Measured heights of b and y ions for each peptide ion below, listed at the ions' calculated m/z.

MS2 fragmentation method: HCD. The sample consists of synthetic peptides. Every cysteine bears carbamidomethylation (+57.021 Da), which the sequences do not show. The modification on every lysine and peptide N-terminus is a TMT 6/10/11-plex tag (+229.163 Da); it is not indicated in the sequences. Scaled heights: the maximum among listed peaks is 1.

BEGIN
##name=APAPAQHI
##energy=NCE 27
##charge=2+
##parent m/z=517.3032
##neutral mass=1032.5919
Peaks
- 269.16  0.68 (y2+)
- 301.21  0.14 (b1+)
- 397.22  0.05 (y3+)
- 451.76  0.86 (b7++)
- 469.30  0.21 (b3+)
- 565.31  0.08 (y5+)
- 637.39  0.20 (b5+)
- 733.40  0.09 (y7+)
- 765.45  1.00 (b6+)
END

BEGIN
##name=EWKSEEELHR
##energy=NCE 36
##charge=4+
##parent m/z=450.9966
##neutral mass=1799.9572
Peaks
- 156.59  0.18 (y2++)
- 175.12  0.63 (y1+)
- 213.13  0.12 (y3++)
- 277.66  0.01 (y4++)
- 312.18  0.69 (y2+)
- 359.21  0.27 (b1+)
- 425.26  0.53 (y3+)
- 451.78  1.00 (b3++)
- 495.29  0.59 (b4++)
- 545.29  0.12 (b2+)
- 554.30  0.40 (y4+)
- 559.82  0.82 (b5++)
- 624.34  0.57 (b6++)
- 628.84  0.04 (y8++)
- 683.35  0.29 (y5+)
- 688.86  0.33 (b7++)
- 721.88  0.02 (y9++)
- 812.39  0.07 (y6+)
- 899.42  0.08 (y7+)
END

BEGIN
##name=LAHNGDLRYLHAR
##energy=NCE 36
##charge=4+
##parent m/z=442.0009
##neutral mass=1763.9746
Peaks
- 175.12  0.39 (y1+)
- 192.11  0.03 (y3++)
- 246.16  0.09 (y2+)
- 248.65  0.01 (y4++)
- 276.18  0.16 (b3++)
- 310.19  0.02 (y7+++)
- 330.18  0.02 (y5++)
- 333.20  0.09 (b4++)
- 343.25  0.47 (b1+)
- 361.71  0.06 (b5++)
- 369.55  0.02 (b8+++)
- 383.21  0.14 (y3+)
- 408.24  0.03 (y6++)
- 414.29  1.00 (b2+)
- 419.22  0.15 (b6++)
- 451.24  0.01 (y11+++)
- 464.78  0.90 (y7++)
- 496.30  0.10 (y4+)
- 522.29  0.03 (y8++)
- 550.80  0.11 (y9++)
- 551.35  0.09 (b3+)
- 553.82  0.03 (b8++)
- 607.82  0.34 (y10++)
- 635.35  0.02 (b9++)
- 659.36  0.17 (y5+)
- 676.35  0.03 (y11++)
- 691.89  0.02 (b10++)
- 711.87  0.02 (y12++)
- 837.44  0.02 (b6+)
END

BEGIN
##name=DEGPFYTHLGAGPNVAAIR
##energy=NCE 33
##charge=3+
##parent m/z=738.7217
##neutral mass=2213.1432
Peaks
- 175.12  0.09 (y1+)
- 288.20  0.02 (y2+)
- 345.20  0.04 (b1+)
- 359.24  0.02 (y3+)
- 430.28  0.03 (y4+)
- 474.24  0.06 (b2+)
- 531.26  0.11 (b3+)
- 588.34  0.16 (y12++)
- 588.78  0.49 (b8++)
- 628.31  0.02 (b4+)
- 638.86  0.05 (y13++)
- 645.32  0.21 (b9++)
- 673.83  0.24 (b10++)
- 709.35  0.15 (b11++)
- 737.86  0.09 (b12++)
- 740.44  0.18 (y7+)
- 775.38  0.30 (b5+)
- 797.46  0.34 (y8+)
- 843.41  0.02 (b14++)
- 868.50  0.16 (y9+)
- 892.94  0.02 (b15++)
- 925.52  1.00 (y10+)
- 928.46  0.04 (b16++)
- 938.45  0.20 (b6+)
- 1038.61  0.42 (y11+)
- 1039.49  0.30 (b7+)
- 1175.66  0.08 (y12+)
- 1276.71  0.02 (y13+)
END

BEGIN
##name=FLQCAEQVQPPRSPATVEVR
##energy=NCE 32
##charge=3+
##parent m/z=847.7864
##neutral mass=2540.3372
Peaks
- 175.12  0.34 (y1+)
- 274.19  1.00 (y2+)
- 377.24  0.28 (b1+)
- 490.32  0.16 (b2+)
- 604.84  0.15 (y11++)
- 618.38  0.14 (b3+)
- 668.87  0.03 (y12++)
- 718.40  0.03 (y13++)
- 771.44  0.07 (y7+)
- 778.41  0.08 (b4+)
- 782.43  0.16 (y14++)
- 842.45  0.44 (b12++)
- 849.45  0.11 (b5+)
- 858.47  0.07 (y8+)
- 882.47  0.06 (y16++)
- 885.96  0.05 (b13++)
- 962.49  0.15 (y17++)
- 978.49  0.12 (b6+)
- 1020.53  0.05 (b16++)
- 1026.52  0.08 (y18++)
- 1070.06  0.06 (b17++)
- 1083.06  0.16 (y19++)
- 1106.55  0.09 (b7+)
- 1134.59  0.49 (b18++)
- 1184.12  0.08 (b19++)
- 1205.62  0.05 (b8+)
- 1333.68  0.10 (b9+)
END

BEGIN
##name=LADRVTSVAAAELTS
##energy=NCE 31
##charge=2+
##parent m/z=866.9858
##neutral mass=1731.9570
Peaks
- 207.10  0.08 (y2+)
- 343.25  0.06 (b1+)
- 529.32  0.08 (b3+)
- 536.32  0.03 (b8++)
- 571.84  0.08 (b9++)
- 607.36  0.17 (b10++)
- 642.88  0.22 (b11++)
- 707.40  1.00 (b12++)
- 763.94  0.47 (b13++)
- 814.46  0.28 (b14++)
- 1413.79  0.06 (b12+)
END

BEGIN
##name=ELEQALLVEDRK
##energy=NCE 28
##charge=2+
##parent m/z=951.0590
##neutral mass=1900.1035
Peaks
- 359.21  0.63 (b1+)
- 376.28  0.52 (y1+)
- 472.30  0.31 (b2+)
- 532.38  1.00 (y2+)
- 551.35  0.03 (y7++)
- 586.86  0.02 (y8++)
- 601.34  0.57 (b3+)
- 647.40  0.40 (y3+)
- 650.89  0.19 (y9++)
- 715.41  0.04 (y10++)
- 729.40  0.48 (b4+)
- 763.42  0.20 (b11++)
- 771.96  0.25 (y11++)
- 776.45  0.19 (y4+)
- 800.44  0.50 (b5+)
- 875.51  0.24 (y5+)
- 913.52  0.50 (b6+)
- 988.60  0.28 (y6+)
- 1026.60  0.40 (b7+)
- 1101.68  0.27 (y7+)
- 1125.67  0.22 (b8+)
- 1172.72  0.33 (y8+)
- 1254.71  0.21 (b9+)
- 1300.78  0.36 (y9+)
- 1369.74  0.47 (b10+)
- 1429.82  0.27 (y10+)
- 1525.84  0.16 (b11+)
- 1542.91  0.31 (y11+)
END

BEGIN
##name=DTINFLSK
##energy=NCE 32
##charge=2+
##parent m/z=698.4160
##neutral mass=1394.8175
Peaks
- 345.20  0.90 (b1+)
- 376.28  0.58 (y1+)
- 419.26  0.04 (y5++)
- 446.24  0.81 (b2+)
- 463.31  1.00 (y2+)
- 559.33  0.64 (b3+)
- 576.39  0.65 (y3+)
- 673.37  0.81 (b4+)
- 723.46  0.54 (y4+)
- 820.44  0.79 (b5+)
- 837.50  0.94 (y5+)
- 933.52  0.57 (b6+)
- 950.59  0.36 (y6+)
- 1020.56  0.27 (b7+)
- 1051.63  0.48 (y7+)
END